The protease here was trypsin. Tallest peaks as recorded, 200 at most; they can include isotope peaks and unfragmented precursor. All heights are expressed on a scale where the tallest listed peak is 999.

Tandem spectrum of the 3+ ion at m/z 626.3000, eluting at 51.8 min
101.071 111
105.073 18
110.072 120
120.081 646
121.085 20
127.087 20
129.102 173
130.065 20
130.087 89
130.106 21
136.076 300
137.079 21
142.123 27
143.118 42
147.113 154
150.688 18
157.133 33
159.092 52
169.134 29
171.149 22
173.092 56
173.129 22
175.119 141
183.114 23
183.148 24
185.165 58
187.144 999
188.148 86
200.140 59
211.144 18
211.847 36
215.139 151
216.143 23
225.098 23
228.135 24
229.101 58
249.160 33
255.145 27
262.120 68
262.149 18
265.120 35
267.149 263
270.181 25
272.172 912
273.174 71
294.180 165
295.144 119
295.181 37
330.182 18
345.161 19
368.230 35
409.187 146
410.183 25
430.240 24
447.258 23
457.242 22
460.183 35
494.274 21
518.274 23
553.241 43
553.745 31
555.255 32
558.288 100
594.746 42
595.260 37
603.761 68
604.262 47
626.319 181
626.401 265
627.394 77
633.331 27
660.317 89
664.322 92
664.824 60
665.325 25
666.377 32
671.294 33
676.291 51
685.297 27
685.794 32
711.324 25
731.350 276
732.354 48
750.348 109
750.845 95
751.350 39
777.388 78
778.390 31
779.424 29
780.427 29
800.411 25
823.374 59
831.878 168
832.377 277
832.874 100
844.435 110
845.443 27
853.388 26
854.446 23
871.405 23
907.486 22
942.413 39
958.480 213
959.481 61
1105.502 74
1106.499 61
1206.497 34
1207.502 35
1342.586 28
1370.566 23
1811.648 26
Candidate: TLYGDHDRFVDTYFK
Probability correct: 99%
Bond coverage: 8 of 14
Precursor neutral mass: 1875.878 Da
Peaks accounted for:
m/z 147.113: y1
m/z 294.180: y2
m/z 457.242: y3
m/z 558.288: y4
m/z 664.322: y10^2
m/z 750.348: y12^2
m/z 831.878: y13^2
m/z 215.139: b2
m/z 1105.502: b9
m/z 129.102: y1-H2O
m/z 130.087: y1-NH3
m/z 823.374: y13-NH3^2
m/z 187.144: a2
m/z 518.274: DRFV internal
m/z 110.072: immonium H
m/z 120.081: immonium F
m/z 136.076: immonium Y
m/z 121.085: immonium F isotope
m/z 130.106: y1-H2O isotope
m/z 137.079: immonium Y isotope
m/z 188.148: a2 isotope
m/z 216.143: b2 isotope
m/z 295.181: y2 isotope
m/z 664.824: y10^2 isotope
m/z 665.325: y10^2 2nd isotope
m/z 750.845: y12^2 isotope
m/z 751.350: y12^2 2nd isotope
m/z 832.377: y13^2 isotope
m/z 832.874: y13^2 2nd isotope
m/z 1106.499: b9 isotope